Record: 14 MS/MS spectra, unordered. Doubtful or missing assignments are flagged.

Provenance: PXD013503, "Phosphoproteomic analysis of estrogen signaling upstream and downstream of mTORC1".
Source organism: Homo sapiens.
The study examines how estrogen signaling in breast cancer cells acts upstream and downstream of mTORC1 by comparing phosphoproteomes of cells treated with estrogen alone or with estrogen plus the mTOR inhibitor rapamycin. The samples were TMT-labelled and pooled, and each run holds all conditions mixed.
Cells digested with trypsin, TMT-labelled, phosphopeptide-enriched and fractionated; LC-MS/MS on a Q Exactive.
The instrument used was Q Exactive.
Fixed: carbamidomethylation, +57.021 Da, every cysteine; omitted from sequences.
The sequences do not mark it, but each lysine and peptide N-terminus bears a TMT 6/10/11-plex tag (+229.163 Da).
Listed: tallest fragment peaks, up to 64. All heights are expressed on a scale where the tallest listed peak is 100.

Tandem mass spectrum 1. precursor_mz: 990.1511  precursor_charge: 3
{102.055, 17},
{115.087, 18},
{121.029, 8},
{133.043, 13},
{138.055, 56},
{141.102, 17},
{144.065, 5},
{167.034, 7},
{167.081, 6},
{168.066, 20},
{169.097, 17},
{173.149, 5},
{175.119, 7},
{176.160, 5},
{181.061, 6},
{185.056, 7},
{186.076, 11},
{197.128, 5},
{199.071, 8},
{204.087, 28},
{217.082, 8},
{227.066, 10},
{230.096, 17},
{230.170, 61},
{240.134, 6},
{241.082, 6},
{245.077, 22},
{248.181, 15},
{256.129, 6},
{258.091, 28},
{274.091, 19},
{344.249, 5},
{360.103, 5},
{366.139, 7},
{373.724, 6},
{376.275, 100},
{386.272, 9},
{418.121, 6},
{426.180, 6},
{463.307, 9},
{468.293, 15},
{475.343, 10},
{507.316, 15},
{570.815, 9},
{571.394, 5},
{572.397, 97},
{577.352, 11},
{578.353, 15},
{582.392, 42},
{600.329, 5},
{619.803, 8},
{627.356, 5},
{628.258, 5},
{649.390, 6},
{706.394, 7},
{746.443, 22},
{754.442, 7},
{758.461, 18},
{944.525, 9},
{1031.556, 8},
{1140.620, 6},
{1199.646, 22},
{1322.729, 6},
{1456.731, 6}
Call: unassigned

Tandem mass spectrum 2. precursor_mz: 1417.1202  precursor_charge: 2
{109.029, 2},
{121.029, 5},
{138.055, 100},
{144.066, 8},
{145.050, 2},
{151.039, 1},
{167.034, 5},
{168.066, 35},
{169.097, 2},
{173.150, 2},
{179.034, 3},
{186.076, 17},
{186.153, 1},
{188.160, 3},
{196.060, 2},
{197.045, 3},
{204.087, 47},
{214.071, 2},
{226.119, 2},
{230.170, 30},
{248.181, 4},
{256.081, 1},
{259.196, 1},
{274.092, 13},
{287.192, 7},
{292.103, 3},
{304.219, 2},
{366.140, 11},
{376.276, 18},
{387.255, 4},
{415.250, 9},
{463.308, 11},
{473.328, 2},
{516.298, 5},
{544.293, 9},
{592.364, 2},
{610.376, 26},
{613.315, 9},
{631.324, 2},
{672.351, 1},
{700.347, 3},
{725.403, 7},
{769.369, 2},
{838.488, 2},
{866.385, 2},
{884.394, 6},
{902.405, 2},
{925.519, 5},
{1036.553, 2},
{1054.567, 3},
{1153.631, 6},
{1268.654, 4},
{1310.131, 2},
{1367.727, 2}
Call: none found

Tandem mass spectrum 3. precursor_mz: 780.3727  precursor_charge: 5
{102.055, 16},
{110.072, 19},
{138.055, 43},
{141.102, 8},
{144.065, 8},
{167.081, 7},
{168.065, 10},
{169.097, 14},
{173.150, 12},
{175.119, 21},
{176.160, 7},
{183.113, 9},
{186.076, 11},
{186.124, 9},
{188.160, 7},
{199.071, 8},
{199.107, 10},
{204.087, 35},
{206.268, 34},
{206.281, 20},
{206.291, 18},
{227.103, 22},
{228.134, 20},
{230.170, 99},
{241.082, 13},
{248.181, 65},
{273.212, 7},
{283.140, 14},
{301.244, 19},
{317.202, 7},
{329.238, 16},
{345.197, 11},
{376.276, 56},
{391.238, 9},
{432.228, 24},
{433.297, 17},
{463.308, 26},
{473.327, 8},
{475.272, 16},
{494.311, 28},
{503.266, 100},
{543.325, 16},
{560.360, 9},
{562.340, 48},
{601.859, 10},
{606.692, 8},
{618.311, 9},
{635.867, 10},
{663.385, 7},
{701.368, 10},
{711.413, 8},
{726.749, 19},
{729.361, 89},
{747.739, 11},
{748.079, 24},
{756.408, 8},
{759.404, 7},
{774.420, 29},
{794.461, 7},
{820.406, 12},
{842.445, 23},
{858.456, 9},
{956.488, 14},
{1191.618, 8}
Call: unknown

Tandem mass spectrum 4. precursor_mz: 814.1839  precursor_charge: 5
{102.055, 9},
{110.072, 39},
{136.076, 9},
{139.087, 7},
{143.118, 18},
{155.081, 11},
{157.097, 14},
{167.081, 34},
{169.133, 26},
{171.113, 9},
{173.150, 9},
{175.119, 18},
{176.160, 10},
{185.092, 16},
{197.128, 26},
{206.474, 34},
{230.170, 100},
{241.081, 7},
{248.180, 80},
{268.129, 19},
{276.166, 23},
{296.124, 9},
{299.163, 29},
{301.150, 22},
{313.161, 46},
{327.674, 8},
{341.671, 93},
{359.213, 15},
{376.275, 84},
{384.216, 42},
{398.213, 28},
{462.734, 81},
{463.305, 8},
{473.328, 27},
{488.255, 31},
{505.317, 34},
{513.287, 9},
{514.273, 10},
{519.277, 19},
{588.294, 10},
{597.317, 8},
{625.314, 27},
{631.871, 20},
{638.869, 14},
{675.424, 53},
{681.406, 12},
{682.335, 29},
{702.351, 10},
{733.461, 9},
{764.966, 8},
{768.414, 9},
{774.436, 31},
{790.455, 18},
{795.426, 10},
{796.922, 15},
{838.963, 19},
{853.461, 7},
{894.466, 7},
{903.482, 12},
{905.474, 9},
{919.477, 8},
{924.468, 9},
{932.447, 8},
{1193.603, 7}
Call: EEHGIELSS(+79.97)PRHS(+79.97)DNPSEEGEVKDDGLEK (confidence 30%); else EEHGIELSS(+79.97)PRHSDNPS(+79.97)EEGEVKDDGLEK (confidence 30%); else EEHGIELSSPRHS(+79.97)DNPS(+79.97)EEGEVKDDGLEK (confidence 15%); else EEHGIELS(+79.97)S(+79.97)PRHSDNPSEEGEVKDDGLEK (confidence 10%)
Positional isomers that this scan does not fully resolve.
Ion assignments for the leading candidate: {"102.055": "imm(E)", "110.072": "imm(H)", "143.118": "int(GI-CO)", "157.097": "int(PS-CO)", "167.081": "int(PS-H2O)", "171.113": "int(GI)", "185.092": "int(PS)", "230.170": "intact tag", "313.161": "b3++", "341.671": "b4++", "359.213": "b1+", "376.275": "y1+", "398.213": "b5++", "462.734": "b6++", "488.255": "b2+", "505.317": "y2+", "519.277": "b7++", "597.317": "a3+", "625.314": "b3+", "631.871": "y7++", "675.424": "y4+", "681.406": "y8++", "682.335": "b4+", "774.436": "y10++", "790.455": "y5+", "795.426": "b5+", "838.963": "y11++", "894.466": "y12-H2O++", "903.482": "y12++", "905.474": "y6+", "924.468": "b6+"}

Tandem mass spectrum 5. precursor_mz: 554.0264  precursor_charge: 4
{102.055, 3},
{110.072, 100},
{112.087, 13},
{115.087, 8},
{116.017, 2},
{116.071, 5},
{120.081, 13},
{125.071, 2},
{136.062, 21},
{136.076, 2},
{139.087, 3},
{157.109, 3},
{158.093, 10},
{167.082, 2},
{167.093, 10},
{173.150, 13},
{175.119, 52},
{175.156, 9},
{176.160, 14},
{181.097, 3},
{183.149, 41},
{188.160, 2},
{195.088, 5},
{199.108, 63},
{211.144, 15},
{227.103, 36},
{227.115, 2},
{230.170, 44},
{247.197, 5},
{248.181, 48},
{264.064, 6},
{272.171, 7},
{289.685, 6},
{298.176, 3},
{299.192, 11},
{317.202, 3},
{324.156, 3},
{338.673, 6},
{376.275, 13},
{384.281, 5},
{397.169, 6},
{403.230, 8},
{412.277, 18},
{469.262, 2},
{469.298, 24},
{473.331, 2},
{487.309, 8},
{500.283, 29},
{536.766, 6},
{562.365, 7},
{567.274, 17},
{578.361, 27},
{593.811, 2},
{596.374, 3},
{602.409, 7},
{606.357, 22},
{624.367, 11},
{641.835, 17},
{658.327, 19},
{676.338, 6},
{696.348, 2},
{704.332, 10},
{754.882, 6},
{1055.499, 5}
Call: no confident match

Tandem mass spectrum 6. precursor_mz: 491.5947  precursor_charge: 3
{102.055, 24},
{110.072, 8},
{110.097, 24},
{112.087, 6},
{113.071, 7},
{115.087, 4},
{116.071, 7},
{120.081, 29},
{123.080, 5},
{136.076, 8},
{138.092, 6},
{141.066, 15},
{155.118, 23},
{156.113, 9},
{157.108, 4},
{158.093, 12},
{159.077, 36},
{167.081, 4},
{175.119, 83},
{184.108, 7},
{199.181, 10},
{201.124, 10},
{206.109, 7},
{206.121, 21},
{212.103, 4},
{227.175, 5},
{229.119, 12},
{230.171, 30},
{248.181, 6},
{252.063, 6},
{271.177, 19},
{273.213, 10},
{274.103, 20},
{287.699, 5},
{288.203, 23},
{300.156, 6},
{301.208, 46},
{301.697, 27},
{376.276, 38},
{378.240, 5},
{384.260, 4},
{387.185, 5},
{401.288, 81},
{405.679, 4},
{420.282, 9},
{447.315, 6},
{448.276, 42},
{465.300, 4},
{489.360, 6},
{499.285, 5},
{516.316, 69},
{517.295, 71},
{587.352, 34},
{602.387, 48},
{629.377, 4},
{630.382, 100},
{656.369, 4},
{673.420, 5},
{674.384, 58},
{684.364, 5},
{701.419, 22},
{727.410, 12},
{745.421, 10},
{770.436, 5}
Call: AFS(+79.97)LASADLLR (confidence 99%)
Mods: phosphorylation on S3
Monoisotopic mass: 1471.7639 Da
Ion assignments: {"112.087": "imm(R-NH3)", "120.081": "imm(F)", "141.066": "int(AS-H2O)", "157.108": "y1-H2O+", "158.093": "y1-NH3+", "159.077": "int(AS)", "175.119": "y1+", "199.181": "int(LL-CO)", "201.124": "int(DL-CO)", "227.175": "int(LL)", "229.119": "int(DL)", "230.171": "intact tag", "271.177": "y2-NH3+", "273.213": "a1+", "274.103": "int(SAD)", "288.203": "y2+", "300.156": "int(ADL)", "301.208": "b1+", "384.260": "y3-NH3+", "387.185": "int(SADL)", "401.288": "y3+", "420.282": "a2+", "448.276": "b2+", "499.285": "y4-NH3+", "516.316": "y4+", "517.295": "b3-H3PO4+", "587.352": "y5+", "630.382": "b4-H3PO4+", "656.369": "y6-H2O+", "674.384": "y6+", "701.419": "b5-H3PO4+", "727.410": "y7-H2O+", "745.421": "y7+"}

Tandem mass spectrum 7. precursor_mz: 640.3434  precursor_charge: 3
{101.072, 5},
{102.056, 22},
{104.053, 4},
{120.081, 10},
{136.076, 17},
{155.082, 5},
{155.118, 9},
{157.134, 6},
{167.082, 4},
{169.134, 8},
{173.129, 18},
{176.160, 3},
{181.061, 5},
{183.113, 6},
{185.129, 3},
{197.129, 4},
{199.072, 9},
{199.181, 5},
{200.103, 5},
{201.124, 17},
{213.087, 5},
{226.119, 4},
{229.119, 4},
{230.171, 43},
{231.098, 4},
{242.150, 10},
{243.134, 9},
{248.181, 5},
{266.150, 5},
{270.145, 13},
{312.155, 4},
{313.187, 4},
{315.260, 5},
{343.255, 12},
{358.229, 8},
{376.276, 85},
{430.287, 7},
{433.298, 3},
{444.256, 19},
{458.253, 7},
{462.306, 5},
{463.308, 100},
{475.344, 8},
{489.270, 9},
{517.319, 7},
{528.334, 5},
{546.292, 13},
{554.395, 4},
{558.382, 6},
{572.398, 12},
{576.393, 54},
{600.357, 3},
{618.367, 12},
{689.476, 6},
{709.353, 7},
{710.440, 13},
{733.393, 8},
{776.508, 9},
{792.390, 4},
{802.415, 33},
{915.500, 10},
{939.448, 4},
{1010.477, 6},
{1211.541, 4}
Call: unidentified

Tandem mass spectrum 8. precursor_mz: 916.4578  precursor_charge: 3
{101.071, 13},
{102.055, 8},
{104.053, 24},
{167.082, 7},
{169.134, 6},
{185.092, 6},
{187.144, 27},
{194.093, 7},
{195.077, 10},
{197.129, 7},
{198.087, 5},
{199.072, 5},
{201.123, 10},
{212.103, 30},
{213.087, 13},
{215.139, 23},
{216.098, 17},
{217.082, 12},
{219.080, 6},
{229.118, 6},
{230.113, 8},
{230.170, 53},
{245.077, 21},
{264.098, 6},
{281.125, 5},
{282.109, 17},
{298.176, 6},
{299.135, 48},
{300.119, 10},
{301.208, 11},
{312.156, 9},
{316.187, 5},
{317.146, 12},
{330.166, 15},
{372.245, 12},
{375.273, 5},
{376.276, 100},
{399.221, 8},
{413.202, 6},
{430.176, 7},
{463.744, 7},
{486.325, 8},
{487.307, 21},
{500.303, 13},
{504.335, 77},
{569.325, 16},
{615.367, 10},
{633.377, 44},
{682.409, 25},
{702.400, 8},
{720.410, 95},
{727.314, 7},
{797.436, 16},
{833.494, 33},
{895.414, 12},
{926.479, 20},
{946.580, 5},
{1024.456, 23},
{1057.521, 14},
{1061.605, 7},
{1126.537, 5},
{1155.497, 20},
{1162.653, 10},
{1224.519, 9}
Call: AAQS(+79.97)LDEMSQ(+0.98)TITDLLSEQK (confidence 65%); else AAQS(+79.97)LDEMSQTITDLLSEQK selected as M+1 (confidence 25%)
The extra dalton could be deamidation or an isotope peak.
Ion assignments for the leading candidate: {"101.071": "imm(Q)", "102.055": "imm(E)", "104.053": "imm(M)", "187.144": "int(TI-CO)", "197.129": "int(TI-H2O)", "199.072": "int(SQ(+0.98)-H2O)", "201.123": "int(LS)", "215.139": "int(TI)", "217.082": "int(SQ(+0.98))", "219.080": "int(MS)", "229.118": "int(LD)", "230.170": "intact tag", "245.077": "int(DE)", "298.176": "int(TIT-H2O)", "301.208": "b1+", "312.156": "int(ITD-H2O)", "316.187": "int(TIT)", "330.166": "int(ITD)", "372.245": "b2+", "376.276": "y1+", "486.325": "y2-H2O+", "487.307": "y2-NH3+", "500.303": "b3+", "504.335": "y2+", "569.325": "b4-H3PO4+", "615.367": "y3-H2O+", "633.377": "y3+", "682.409": "b5-H3PO4+", "702.400": "y4-H2O+", "720.410": "y4+", "797.436": "b6-H3PO4+", "833.494": "y5+", "895.414": "b6+", "926.479": "b7-H3PO4+", "946.580": "y6+", "1024.456": "b7+", "1057.521": "b8-H3PO4+", "1061.605": "y7+", "1155.497": "b8+", "1162.653": "y8+", "1224.519": "b9-H2O+"}

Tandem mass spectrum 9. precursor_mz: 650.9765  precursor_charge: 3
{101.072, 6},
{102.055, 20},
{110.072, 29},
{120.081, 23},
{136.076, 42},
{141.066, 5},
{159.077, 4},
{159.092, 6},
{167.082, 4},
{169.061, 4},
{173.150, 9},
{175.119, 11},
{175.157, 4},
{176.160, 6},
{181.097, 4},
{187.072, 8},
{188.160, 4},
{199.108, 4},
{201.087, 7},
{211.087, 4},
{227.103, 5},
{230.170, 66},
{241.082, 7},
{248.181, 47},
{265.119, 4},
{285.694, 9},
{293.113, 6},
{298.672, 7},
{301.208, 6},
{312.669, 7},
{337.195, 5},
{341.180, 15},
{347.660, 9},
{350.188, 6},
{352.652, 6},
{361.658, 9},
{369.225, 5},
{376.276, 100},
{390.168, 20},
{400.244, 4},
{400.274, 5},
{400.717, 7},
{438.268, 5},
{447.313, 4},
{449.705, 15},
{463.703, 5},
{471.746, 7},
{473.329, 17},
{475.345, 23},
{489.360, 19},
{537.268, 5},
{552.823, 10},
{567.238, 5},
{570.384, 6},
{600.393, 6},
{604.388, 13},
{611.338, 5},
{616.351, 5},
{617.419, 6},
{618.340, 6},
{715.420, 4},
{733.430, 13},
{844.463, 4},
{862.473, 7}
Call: S(+79.97)TSHGFYEEEVK (confidence 65%); else ST(+79.97)SHGFYEEEVK (confidence 25%); else STS(+79.97)HGFYEEEVK (confidence 10%)
Positional isomers that this scan does not fully resolve.
Ion assignments for the leading candidate: {"102.055": "imm(E)", "110.072": "imm(H)", "120.081": "imm(F)", "136.076": "imm(Y)", "230.170": "intact tag", "265.119": "int(YE-CO)", "293.113": "int(YE)", "312.669": "b4-H3PO4++", "341.180": "b5-H3PO4++", "352.652": "b4-H2O++", "361.658": "b4++", "376.276": "y1+", "390.168": "b5++", "400.244": "b2-H3PO4+", "463.703": "b6++", "475.345": "y2+", "567.238": "b3-H2O+", "604.388": "y3+", "715.420": "y4-H2O+", "733.430": "y4+", "844.463": "y5-H2O+", "862.473": "y5+"}

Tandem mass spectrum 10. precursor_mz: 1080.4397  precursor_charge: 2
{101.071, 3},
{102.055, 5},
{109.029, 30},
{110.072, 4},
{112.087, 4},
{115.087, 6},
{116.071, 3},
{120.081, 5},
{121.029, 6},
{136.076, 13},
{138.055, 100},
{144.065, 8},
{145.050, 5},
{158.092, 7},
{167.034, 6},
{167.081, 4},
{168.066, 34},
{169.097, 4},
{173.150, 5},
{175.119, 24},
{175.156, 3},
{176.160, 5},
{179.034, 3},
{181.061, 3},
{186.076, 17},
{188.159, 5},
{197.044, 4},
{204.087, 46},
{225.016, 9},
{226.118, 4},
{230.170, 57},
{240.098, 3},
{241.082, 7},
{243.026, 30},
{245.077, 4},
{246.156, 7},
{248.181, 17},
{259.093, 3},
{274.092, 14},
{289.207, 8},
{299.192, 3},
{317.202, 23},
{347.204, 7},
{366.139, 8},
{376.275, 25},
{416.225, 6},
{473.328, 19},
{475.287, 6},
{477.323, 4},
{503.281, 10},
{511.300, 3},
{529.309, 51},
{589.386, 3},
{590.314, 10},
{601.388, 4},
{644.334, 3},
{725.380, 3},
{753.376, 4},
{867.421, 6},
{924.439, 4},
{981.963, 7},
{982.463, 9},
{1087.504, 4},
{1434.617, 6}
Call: no confident match

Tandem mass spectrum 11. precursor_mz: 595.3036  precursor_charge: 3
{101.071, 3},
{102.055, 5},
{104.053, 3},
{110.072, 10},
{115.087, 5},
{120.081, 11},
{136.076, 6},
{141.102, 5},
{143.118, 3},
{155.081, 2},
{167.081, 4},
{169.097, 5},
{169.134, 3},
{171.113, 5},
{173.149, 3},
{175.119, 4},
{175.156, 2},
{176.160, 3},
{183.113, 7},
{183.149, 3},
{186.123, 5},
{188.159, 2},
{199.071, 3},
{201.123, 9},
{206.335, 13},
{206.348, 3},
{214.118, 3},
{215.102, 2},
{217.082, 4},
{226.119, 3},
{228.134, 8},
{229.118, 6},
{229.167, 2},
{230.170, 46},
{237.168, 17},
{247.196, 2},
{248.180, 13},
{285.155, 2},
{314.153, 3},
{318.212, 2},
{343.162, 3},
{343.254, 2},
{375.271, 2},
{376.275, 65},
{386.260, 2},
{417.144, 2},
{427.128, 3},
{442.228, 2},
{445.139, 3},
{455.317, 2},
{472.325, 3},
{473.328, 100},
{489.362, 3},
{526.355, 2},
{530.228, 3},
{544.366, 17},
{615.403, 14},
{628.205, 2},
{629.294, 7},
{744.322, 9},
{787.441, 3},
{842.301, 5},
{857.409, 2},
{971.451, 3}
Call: unassigned

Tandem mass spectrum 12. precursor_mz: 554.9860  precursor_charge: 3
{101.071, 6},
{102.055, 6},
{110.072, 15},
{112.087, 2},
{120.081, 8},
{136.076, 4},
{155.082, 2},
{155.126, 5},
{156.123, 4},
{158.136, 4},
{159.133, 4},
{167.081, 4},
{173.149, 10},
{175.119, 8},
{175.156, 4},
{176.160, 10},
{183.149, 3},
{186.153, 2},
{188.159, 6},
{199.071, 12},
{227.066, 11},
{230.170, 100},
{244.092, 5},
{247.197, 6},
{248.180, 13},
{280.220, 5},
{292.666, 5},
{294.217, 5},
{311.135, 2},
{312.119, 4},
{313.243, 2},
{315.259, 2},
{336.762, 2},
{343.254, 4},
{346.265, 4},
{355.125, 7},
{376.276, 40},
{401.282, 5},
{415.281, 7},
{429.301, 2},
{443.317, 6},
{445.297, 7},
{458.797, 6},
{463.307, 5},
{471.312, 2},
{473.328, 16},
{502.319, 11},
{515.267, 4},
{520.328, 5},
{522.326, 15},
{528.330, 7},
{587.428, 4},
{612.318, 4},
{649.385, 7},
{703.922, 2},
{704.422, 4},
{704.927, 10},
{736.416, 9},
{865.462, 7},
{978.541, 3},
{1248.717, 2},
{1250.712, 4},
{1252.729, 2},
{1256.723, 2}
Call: KIESFGS(+79.97)K (confidence 80%); else KIES(+79.97)FGSK (confidence 20%)
Positional isomers that this scan does not fully resolve.
Ion assignments for the leading candidate: {"102.055": "imm(E)", "120.081": "imm(F)", "230.170": "intact tag", "294.217": "b1++", "376.276": "y1+", "415.281": "b3++", "445.297": "y2-H3PO4+", "458.797": "b4++", "502.319": "y3-H3PO4+", "522.326": "precursor-H3PO4+++", "587.428": "b1+", "649.385": "y4-H3PO4+", "736.416": "y5-H3PO4+", "865.462": "y6-H3PO4+", "978.541": "y7-H3PO4+"}

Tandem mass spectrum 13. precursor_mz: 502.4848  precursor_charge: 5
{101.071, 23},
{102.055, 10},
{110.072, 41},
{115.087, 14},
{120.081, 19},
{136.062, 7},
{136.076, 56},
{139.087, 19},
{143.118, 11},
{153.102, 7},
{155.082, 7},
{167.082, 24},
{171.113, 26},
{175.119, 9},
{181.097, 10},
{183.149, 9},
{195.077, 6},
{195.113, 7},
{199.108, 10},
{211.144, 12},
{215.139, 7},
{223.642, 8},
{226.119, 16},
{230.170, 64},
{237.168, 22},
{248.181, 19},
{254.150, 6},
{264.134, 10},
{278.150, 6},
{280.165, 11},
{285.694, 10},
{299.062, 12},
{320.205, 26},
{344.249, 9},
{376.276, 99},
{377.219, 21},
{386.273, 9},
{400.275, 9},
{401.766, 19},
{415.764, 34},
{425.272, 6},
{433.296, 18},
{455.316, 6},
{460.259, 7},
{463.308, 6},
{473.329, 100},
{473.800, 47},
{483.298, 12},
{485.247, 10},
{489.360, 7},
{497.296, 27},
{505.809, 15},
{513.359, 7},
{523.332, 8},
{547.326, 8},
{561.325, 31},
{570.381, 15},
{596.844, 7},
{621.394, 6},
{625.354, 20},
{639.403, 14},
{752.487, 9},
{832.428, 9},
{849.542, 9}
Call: none found

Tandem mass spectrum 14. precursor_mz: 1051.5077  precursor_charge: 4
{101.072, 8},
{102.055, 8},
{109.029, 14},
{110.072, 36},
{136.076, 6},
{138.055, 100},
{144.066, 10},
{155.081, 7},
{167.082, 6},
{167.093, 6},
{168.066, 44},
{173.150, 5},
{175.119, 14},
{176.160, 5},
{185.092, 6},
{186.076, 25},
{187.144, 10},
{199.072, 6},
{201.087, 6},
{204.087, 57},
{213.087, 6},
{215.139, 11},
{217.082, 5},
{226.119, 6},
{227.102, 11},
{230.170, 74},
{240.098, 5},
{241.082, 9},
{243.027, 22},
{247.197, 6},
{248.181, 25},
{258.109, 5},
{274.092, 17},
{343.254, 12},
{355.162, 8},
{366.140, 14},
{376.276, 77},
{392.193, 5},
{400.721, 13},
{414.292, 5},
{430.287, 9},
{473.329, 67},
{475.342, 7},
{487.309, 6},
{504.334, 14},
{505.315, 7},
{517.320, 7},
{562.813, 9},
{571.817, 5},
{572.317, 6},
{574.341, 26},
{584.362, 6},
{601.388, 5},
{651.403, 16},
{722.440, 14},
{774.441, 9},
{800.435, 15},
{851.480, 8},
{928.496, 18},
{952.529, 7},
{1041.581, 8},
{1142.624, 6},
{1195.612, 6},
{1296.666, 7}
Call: no reliable match